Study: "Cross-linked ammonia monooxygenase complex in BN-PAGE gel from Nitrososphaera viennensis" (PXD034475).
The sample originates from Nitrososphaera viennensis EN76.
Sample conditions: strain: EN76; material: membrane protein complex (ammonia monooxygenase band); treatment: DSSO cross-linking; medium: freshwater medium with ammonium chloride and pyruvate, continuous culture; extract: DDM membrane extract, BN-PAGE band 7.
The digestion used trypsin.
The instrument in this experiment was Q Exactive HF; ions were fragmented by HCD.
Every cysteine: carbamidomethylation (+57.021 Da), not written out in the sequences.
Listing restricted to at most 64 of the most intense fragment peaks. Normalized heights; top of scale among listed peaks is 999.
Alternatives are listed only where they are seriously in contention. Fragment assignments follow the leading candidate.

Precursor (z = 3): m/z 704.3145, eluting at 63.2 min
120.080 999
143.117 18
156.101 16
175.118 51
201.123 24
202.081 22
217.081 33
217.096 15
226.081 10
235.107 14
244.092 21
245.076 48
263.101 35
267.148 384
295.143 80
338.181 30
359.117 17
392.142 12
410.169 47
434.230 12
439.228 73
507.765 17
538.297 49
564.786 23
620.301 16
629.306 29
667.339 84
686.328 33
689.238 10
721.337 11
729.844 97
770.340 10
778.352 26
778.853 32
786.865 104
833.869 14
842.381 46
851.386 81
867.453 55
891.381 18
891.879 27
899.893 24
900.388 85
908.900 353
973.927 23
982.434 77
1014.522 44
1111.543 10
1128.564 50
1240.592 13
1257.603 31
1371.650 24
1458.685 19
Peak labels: no assignments
Likeliest peptide: no confident match